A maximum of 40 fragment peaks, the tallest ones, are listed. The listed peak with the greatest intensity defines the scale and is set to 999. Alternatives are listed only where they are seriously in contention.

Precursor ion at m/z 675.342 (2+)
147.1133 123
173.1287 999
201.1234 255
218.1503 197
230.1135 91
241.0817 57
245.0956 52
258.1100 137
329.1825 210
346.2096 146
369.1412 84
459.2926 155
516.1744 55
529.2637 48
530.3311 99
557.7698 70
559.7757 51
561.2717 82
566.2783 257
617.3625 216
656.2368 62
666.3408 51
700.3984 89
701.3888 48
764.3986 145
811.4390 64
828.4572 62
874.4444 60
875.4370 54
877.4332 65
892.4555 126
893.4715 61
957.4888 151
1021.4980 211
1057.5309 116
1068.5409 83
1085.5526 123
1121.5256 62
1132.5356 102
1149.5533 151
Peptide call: TVQEQM[+15.9949]SALQAK (firm, 99%)
Theoretical neutral mass: 1348.6657 Da
Bonds covered: 10 of 11
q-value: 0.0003
Protein: Kinesin-like protein KIF15 (KIF15, Q9NS87)
Protein positions: 721-732
Taxon: Homo sapiens
Precursor neutral mass: 1348.669 Da
Order not shown by the fragments: T1-V2
Identified fragments: y(1) at 147.1133 | a(2) at 173.1287 | b(2) at 201.1234 | y(2) at 218.1503 | int QE-CO at 230.1135 | int QE at 258.1100 | b(3) at 329.1825 | y(3) at 346.2096 | y(4) at 459.2926 | y(5) at 530.3311 | y(10)-H2O++ at 566.2783 | y(6) at 617.3625 | prec-H2O++ at 666.3408 | y(7)-CH4SO at 700.3984 | y(7) at 764.3986 | y(8)-CH4SO at 828.4572 | y(8)-H2O at 874.4444 | y(8)-NH3 at 875.4370 | y(8) at 892.4555 | y(9) at 1021.4980 | b(10)-CH4SO at 1068.5409 | b(10) at 1132.5356 | y(10) at 1149.5533

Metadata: Organism(s): Homo sapiens. Sample conditions: strain: HAP1; material: cells; dose: 5 µM; time: 4 hours; extract: diGly (ubiquitin remnant) peptide enrichment. Cleaved with trypsin. The spectra come from Q Exactive Plus, and fragmentation was by HCD.